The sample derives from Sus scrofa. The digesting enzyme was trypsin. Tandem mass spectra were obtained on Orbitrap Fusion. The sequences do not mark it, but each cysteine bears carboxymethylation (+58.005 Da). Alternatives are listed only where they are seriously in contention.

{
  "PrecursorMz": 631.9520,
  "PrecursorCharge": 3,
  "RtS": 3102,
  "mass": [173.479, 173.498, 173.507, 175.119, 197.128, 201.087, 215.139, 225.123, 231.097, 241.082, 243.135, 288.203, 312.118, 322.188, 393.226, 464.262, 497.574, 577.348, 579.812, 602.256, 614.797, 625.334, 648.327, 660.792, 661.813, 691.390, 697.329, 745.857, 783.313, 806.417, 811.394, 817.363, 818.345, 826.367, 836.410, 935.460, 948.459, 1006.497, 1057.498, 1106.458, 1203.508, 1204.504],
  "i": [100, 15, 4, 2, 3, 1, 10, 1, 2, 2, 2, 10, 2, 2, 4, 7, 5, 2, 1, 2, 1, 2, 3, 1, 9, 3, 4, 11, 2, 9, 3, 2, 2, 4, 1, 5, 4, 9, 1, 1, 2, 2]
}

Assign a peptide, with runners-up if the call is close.
1) EICPAGPGYHYSASDLR (0.99)

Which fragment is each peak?
175.12 y1
215.14 a2
225.12 b2-H2O
243.14 b2
288.20 y2
497.57 y14+++
648.33 y6
661.81 y12++
697.33 y13++
745.86 y14++
811.39 y7
817.36 y15-H2O++
826.37 y15++
948.46 y8